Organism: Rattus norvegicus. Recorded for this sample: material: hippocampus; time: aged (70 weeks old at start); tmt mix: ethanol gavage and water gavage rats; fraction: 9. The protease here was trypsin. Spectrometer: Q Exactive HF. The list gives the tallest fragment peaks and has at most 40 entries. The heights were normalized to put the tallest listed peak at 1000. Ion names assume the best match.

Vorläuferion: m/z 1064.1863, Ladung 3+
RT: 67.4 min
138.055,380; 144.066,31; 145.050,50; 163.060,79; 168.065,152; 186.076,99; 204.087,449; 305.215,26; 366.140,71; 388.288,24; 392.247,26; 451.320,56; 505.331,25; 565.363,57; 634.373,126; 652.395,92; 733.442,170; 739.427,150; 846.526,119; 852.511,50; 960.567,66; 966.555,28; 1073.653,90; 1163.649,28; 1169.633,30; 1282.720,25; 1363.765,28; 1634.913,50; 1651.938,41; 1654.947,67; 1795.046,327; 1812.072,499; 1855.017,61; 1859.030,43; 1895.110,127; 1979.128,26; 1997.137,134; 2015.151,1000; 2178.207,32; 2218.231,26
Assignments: 138.055 = ox HexNAc fragment, 144.066 = ox HexNAc fragment, 168.065 = ox HexNAc-2H2O, 186.076 = ox HexNAc-H2O, 204.087 = ox HexNAc, 305.215 = whole tag, 366.140 = ox HexHexNAc, 392.247 = b1, 451.320 = y1, 505.331 = b2, 565.363 = y2, 634.373 = b3, 652.395 = y3, 733.442 = b4, 739.427 = y4, 846.526 = b5, 852.511 = y5, 960.567 = b6, 966.555 = y6, 1073.653 = b7, 1812.072 = Y0, 2015.151 = Y1, 2218.231 = Y2
Best match: (tmtpro)-SLEVLN(HexNAc2Hex6)LSSNK(tmtpro)
Chance of being right: 90%
Elemental formula: C119[13C]14H226N18[15N]4O65; Calculated mass: 3189.5406 Da; Error: -1.1 ppm; Intensity explained: 76%; Observed mass: 3189.537 Da